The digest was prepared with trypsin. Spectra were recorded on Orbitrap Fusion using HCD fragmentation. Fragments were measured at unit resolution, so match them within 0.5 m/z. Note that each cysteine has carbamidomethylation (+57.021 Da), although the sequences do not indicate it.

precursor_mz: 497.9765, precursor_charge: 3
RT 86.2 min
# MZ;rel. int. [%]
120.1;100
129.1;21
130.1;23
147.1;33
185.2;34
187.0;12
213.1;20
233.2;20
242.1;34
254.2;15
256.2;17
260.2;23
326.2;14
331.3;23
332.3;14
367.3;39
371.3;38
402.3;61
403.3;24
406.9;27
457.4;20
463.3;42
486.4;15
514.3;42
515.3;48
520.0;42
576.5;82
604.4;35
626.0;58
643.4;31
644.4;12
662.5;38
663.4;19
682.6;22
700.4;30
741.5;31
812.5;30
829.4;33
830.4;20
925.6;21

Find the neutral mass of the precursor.
The value is 1490.908 Da, the product of (m/z − 1.00728) and 3.

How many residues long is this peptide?
14 residues in total.

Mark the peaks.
{"120.1": "immonium F", "129.1": "b2", "130.1": "y1-NH3", "147.1": "y1", "242.1": "b3", "367.3": "b8-H2O++", "371.3": "y6++", "406.9": "y7++", "457.4": "y4", "463.3": "y8++", "520.0": "y9++", "576.5": "y10++", "604.4": "y5", "626.0": "y11++", "662.5": "b7-H2O", "663.4": "b7-H2O isotope", "682.6": "y12++", "741.5": "y6", "812.5": "y7", "925.6": "y8"}

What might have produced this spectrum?
GAIVLILAHFGRPK
Confidence: firm

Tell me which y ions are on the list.
y1, y4, y5, y6, y7, y8, y9, y10, y11 and y12.

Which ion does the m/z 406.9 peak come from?
The ion observed at m/z 406.9 is y7++. It represents the last 7 residues (AHFGRPK), charge 2+.